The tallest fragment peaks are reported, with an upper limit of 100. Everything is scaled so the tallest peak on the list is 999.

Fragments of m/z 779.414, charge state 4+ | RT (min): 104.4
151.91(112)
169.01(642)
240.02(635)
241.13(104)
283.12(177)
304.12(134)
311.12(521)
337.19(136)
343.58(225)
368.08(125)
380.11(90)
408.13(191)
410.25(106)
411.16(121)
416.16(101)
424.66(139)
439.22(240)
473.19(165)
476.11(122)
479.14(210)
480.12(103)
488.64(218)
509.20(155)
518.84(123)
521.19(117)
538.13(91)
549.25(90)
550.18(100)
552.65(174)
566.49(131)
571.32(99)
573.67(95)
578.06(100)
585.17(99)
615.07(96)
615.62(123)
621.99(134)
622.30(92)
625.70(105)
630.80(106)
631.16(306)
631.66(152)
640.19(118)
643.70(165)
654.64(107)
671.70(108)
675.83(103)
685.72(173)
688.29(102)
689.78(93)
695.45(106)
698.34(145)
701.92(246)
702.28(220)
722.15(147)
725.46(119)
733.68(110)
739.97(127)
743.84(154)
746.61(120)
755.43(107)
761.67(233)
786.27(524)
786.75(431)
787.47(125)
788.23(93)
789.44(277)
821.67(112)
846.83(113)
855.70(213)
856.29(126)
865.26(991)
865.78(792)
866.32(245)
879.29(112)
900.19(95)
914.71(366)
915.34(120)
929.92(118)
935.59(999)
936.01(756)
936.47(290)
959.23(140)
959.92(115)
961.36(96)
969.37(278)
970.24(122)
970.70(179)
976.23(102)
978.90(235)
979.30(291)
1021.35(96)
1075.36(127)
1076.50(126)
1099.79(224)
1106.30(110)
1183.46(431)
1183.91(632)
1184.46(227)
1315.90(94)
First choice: AAPAPAAAKPALQQVSAPVDFAALGDRPEER
ID confidence: 98%
Monoisotopic mass: 3113.6258 Da; Intensity explained: 30%; Bonds covered: 13 of 30; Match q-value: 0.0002; Observed mass: 3113.627 Da
Identified fragments: 304.12 y2, 631.16 y11++, 786.27 y14++, 865.26 y16++, 914.71 y17++, 979.30 y18++, 1099.79 y20++, 1183.91 y22++, 935.59 y27+++, 240.02 b3, 311.12 b4, 408.13 b5, 479.14 b6, 550.18 b7, 416.16 y3-NH3

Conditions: The sample comes from Cupriavidus necator H16. Sample details: strain: H16 (ATCC 17699); material: cell pellet; medium: defined minimal medium DSM 55 modified. Enzyme: trypsin. Data were collected on Orbitrap Fusion Lumos. Expect fragment mass errors of up to 0.5 m/z.